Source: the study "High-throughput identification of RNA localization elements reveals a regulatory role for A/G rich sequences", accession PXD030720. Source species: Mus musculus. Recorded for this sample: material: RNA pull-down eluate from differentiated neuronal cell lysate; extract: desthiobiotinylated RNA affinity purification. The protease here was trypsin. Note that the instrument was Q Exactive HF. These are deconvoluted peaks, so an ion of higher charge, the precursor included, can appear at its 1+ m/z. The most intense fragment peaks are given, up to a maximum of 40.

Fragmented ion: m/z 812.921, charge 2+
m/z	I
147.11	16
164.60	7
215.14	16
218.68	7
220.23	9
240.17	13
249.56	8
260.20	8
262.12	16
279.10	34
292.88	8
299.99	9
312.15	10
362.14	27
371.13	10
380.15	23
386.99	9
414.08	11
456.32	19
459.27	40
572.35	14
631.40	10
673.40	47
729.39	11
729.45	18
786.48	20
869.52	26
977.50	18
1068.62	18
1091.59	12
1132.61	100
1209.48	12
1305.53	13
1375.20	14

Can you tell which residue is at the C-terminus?
Arginine, symbol R.

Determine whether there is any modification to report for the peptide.
Yes. To report: oxidation on M7.

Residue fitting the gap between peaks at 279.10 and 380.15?
The gap is 101.05, which matches threonine (T), residue mass 101.05.

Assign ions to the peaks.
{"y4": 459.27, "y5": 572.35, "y6": 673.40, "y7": 786.48, "y10": 1132.61, "b2": 279.10, "b3": 380.15, "y8-CH4SO": 869.52, "y10-CH4SO": 1068.62, "b3-H2O": 362.14, "int. TL": 215.14}

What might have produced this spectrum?
YDTLAQM[+15.9949]LTLGNIR
Probability correct: 99%
Also possible: none

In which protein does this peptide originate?
tRNA (adenine(58)-N(1))-methyltransferase non-catalytic subunit TRM6 (Trmt6, Q8CE96), residues 186 to 199.

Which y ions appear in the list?
y4, y5, y6, y7 and y10.

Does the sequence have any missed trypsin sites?
No, none.

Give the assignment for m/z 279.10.
m/z 279.10, ion b2, the first 2 residues (YD), charge 1+.